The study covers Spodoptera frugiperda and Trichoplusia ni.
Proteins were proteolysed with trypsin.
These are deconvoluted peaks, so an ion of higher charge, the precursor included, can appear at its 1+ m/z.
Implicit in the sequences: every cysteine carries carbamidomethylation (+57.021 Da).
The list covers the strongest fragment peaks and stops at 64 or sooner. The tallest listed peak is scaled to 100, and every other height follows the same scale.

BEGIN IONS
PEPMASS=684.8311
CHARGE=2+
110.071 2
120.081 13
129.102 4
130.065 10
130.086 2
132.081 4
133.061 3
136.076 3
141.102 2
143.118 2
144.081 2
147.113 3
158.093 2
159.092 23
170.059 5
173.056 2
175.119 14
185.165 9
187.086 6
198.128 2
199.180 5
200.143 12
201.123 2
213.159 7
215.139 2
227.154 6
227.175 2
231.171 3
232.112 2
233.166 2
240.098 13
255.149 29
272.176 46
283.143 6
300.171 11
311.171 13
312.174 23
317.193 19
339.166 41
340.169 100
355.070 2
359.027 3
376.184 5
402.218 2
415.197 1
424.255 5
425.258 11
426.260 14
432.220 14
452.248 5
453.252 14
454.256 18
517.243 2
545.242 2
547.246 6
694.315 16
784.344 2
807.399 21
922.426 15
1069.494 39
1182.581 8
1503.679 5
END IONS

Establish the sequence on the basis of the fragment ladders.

Taking the precursor at m/z 684.8311 with its charge of 2+, we get a neutral mass of 1367.648 Da.

Reading from the C-terminal end, the y series starts at water plus a proton (19.018):
y1 175.119: +156.101 = R
y3 317.193: +142.074 = possibly A + A
y4 432.220: +115.027 = D
y5 547.246: +115.026 = D
y6 694.315: +147.069 = F
y7 807.399: +113.084 = L/I
y8 922.426: +115.027 = D
y9 1069.494: +147.068 = F
y10 1182.581: +113.087 = L/I
Gap between the last y ion and the whole peptide (MH+): 186.07 = W

What the steps support is WLFDLFDD[142.074 Da]R; they leave the rest open. Any L could be I.

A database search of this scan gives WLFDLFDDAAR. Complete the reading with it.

Gap 142.074 -> AA (142.074)
The peptide's calculated mass is 1367.651 Da.

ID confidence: 99%
Marked peaks:
mz,ion
120.081,Imm-F
158.093,y1-NH3
159.092,Imm-W
175.119,y1
272.176,a2
300.171,b2
317.193,y3
376.184,internal LFD
415.197,y4-NH3
432.220,y4
547.246,y5
694.315,y6
807.399,y7
922.426,y8
1069.494,y9
1182.581,y10